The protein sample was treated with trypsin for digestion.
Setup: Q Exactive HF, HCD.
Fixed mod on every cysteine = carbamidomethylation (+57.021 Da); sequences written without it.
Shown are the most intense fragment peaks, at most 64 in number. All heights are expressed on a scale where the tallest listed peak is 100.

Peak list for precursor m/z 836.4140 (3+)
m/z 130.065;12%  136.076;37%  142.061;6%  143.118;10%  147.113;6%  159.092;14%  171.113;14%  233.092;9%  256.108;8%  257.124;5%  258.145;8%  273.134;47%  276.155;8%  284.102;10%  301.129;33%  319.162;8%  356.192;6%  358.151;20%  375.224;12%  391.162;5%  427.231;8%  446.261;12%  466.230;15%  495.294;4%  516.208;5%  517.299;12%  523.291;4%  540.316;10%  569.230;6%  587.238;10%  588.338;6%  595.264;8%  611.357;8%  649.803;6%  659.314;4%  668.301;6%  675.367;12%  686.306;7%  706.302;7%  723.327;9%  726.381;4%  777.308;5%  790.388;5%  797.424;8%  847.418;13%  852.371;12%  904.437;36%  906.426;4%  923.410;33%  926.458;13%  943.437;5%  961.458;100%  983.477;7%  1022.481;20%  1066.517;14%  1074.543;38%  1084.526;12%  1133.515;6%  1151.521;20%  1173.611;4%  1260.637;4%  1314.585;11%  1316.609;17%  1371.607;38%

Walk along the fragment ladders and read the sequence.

Neutral mass 2506.220 Da (precursor m/z 836.4140, 3+).

The y ladder begins at 19.018 (water plus a proton) and is read from the C-terminus:
y1 147.113: +128.095 = K
y2 276.155: +129.042 = E
y3 375.224: +99.069 = V
y4 446.261: +71.037 = A
y5 517.299: +71.038 = A
y6 588.338: +71.039 = A
y7 675.367: +87.029 = S
y8 790.388: +115.021 = D
y9 847.418: +57.030 = G
y10 904.437: +57.019 = G
y11 961.458: +57.021 = G
y12 1074.543: +113.085 = L/I
y13 1173.611: +99.068 = V
y14 1260.637: +87.026 = S
From: last y ion; to: whole peptide (MH+); difference: 1246.59 = residues left unassigned

From the N-terminus, the b series, with one proton (1.007) as its origin:
b2 171.113: +170.106 = a gap (could be A + V, or G + L/I, in either order)
b4 356.192: +185.079 = a gap (could be A + N, or G + Q, in either order)
b5 427.231: +71.039 = A
b6 540.316: +113.085 = L/I
b7 611.357: +71.041 = A
b8 726.381: +115.024 = D
b10 926.458: +200.077 = a gap (could be A + E, in either order)
b11 983.477: +57.019 = G
b12 1084.526: +101.049 = T

From b 1084.526, y 1260.637 and the neutral mass: 163.07 = Y

Putting the steps together: [170.106 Da][185.079 Da]ALAD[200.077 Da]GTYSVLGGGDSAAAVEK. This is not a full sequence. L is written for L/I.

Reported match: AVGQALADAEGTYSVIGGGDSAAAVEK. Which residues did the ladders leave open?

170.106 = AV (calculated 170.106)
185.079 = GQ (calculated 185.080)
200.077 = AE (calculated 200.080)
Total: 2506.219 Da calculated, 2506.220 Da from the precursor.

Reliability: firm
Matched peaks:
mz,ion
136.076,immonium Y
143.118,a2
147.113,y1
171.113,b2
257.124,internal GQA
258.145,y2-18
276.155,y2
356.192,b4
375.224,y3
427.231,b5
446.261,y4
517.299,y5
523.291,b6-17
540.316,b6
588.338,y6
611.357,b7
675.367,y7
726.381,b8
790.388,y8
847.418,y9
904.437,y10
926.458,b10
961.458,y11
983.477,b11
1066.517,b12-18
1074.543,y12
1084.526,b12
1173.611,y13
1260.637,y14
1316.609,b14-18